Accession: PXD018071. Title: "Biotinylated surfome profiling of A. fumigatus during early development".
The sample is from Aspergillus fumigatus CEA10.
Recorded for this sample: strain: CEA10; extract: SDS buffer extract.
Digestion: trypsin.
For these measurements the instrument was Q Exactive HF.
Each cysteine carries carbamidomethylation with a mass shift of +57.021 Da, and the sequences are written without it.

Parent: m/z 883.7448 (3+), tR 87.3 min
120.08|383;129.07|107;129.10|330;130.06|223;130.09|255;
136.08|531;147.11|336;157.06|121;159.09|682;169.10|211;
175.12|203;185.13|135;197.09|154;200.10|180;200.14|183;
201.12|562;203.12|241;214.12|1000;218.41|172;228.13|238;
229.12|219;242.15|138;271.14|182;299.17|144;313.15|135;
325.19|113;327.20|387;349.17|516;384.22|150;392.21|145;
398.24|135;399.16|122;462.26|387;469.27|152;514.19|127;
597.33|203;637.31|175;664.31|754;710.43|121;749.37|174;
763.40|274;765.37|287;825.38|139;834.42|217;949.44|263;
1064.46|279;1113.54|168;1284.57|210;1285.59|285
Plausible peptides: {"VNIAAQLSEWGEGTEDDAVSDISDK": "99%"}
Mods: none; Calculated monoisotopic mass: 2648.2089 Da; Mass error: +1.4 ppm; Share of listed intensity explained: 66%; Backbone bonds with an ion: 13 of 24; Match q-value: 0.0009; Organism: Aspergillus fumigatus; Measured neutral mass: 2648.213 Da
What each peak is: [(129.10, "y(1)-H2O"), (130.09, "y(1)-NH3"), (147.11, "y(1)"), (159.09, "Imm-W"), (185.13, "int. IA"), (197.09, "b(2)-NH3"), (200.10, "int. AQ"), (200.14, "int. NI-CO"), (201.12, "int. LS"), (214.12, "b(2)"), (228.13, "int. NI"), (229.12, "int. DI"), (242.15, "int. QL"), (271.14, "int. AAQ"), (299.17, "int. NIA"), (327.20, "b(3)"), (349.17, "y(3)"), (384.22, "int. IAAQ"), (398.24, "b(4)"), (462.26, "y(4)"), (469.27, "b(5)"), (597.33, "b(6)"), (664.31, "y(6)"), (763.40, "y(7)"), (834.42, "y(8)"), (949.44, "y(9)"), (1064.46, "y(10)")]